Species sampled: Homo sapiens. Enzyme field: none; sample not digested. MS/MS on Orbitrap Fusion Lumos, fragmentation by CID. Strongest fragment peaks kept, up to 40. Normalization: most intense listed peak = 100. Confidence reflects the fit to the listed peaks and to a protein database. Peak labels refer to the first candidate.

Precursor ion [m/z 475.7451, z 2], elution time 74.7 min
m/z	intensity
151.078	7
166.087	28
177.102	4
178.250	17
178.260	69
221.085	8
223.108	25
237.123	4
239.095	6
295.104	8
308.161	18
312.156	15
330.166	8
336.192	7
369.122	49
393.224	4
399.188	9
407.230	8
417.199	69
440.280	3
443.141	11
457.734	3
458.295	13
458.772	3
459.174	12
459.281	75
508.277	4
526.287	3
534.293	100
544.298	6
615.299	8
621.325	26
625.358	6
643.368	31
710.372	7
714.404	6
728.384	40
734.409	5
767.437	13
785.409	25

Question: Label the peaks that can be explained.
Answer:
m/z 166.09: y1
m/z 223.11: y2
m/z 336.19: y3
m/z 534.29: y5
m/z 621.33: y6
m/z 734.41: y7
m/z 330.17: b3
m/z 417.20: b4
m/z 615.30: b6
m/z 728.38: b7
m/z 785.41: b8
m/z 312.16: b3-H2O
m/z 399.19: b4-H2O
m/z 710.37: b7-H2O

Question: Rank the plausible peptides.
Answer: {"DTISPTLGF": "99%"}
Another precursor seems to contribute: ETVLTVAAF (2+), giving y2 237.12, y3 308.16, y4 407.23, y5 508.28, b5 544.30, b6 643.37, b7 714.40